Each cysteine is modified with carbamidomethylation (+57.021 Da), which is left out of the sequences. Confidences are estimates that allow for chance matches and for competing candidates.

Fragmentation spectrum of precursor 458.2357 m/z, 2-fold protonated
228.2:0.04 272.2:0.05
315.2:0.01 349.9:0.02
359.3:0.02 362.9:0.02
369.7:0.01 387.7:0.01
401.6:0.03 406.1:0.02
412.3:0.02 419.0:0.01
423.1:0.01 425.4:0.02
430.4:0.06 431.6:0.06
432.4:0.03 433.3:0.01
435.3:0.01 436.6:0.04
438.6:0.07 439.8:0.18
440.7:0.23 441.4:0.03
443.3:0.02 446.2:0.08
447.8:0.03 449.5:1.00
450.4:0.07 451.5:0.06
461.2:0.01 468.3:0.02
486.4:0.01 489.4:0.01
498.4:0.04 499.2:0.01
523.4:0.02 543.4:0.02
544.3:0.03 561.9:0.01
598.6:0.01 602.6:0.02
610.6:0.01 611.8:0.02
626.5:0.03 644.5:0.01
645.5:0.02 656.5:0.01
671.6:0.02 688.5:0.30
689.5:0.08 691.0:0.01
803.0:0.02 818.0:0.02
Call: INSGNGTPR 99%
PTMs: none | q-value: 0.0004 | Observed mass: 914.457 Da
Annotation: precursor-H2O++ at 449.5; y7+ at 688.5; y7+ isotope at 689.5; y4+ at 430.4; y2+ at 272.2; b2+ at 228.2; y5+ at 544.3; y4-H2O+ at 412.3; b6+ at 543.4

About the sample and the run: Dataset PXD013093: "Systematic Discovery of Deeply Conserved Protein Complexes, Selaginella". Derived from Selaginella moellendorffii. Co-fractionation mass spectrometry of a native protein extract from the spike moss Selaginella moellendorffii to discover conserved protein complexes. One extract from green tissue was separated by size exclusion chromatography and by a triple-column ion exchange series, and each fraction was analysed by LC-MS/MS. Sample details: run type: fraction series; material: green tissue; extract: native protein extract, size exclusion chromatography; fraction: SEC fraction 30. The proteins underwent trypsin digestion. Instrument used: Orbitrap Fusion Lumos. Fragment m/z values are accurate only to about 0.5.